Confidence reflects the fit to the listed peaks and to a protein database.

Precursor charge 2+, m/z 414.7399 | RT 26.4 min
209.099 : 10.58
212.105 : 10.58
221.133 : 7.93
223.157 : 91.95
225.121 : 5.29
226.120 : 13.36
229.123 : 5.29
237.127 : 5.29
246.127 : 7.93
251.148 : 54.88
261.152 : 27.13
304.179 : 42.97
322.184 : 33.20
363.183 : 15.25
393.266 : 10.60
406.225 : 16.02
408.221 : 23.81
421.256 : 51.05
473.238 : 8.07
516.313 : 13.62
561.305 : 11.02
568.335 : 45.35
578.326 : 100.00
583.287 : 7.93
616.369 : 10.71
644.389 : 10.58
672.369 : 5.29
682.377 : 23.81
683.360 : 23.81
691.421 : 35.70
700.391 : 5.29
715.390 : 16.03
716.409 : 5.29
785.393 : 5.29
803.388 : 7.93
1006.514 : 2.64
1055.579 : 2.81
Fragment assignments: 261.152 [y_2], 408.221 [y_3], 578.326 [y_5], 691.421 [y_6], 251.148 [b_2], 322.184 [b_3], 421.256 [b_4], 568.335 [b_5], 682.377 [b_6], 561.305 [y_5-NH3], 304.179 [b_3-H2O], 223.157 [a_2], 406.225 [parent-NH3 2+]
Sequence: HIAVFNK
Certainty: very high, 99%
Other contenders: none found
Calculated mass: 827.4654 Da | Mass error: -0.2 ppm | Explained intensity: 72%

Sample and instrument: Source species: Oncorhynchus mykiss. Recorded for this sample: material: posterior intestinal mucosa; treatment: Yersinia ruckeri biotype 2 (A7959-11) bath exposure; time: 3 days post exposure; extract: FASP tryptic digest. Digest: trypsin. Acquisition was done on TripleTOF 5600.